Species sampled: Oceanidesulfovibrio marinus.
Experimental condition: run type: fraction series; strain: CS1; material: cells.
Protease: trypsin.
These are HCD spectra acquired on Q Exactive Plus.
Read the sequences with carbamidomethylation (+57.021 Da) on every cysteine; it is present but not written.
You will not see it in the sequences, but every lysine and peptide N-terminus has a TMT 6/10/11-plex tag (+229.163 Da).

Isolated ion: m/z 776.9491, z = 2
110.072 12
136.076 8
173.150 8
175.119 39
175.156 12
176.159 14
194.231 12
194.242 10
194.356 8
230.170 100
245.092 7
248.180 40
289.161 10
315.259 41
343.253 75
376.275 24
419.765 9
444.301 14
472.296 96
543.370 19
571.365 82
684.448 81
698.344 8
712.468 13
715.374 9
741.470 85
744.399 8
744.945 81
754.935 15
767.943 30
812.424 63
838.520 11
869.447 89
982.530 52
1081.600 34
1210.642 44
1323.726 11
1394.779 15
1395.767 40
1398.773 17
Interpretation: IEVLGPPPTSGTR - 99%
Modified residues: only the fixed ones
Protein: Phosphate ABC transporter substrate-binding protein (DQK91_08895, A0A6P1ZLP6)
Measured neutral mass: 1551.884 Da
Residues whose order the peaks leave open: P7-T12
Ions assigned:
* 230.170 = intact tag
* 472.296 = b2
* 869.447 = y9
* 741.470 = b5
* 571.365 = b3
* 684.448 = b4
* 343.253 = b1
* 812.424 = y8
* 982.530 = y10
* 1210.642 = y12
* 315.259 = a1
* 175.119 = y1
* 1081.600 = y11
* 767.943 = parent-H2O++
* 543.370 = a3
* 444.301 = a2
* 838.520 = b6
* 715.374 = y7
* 698.344 = y7-NH3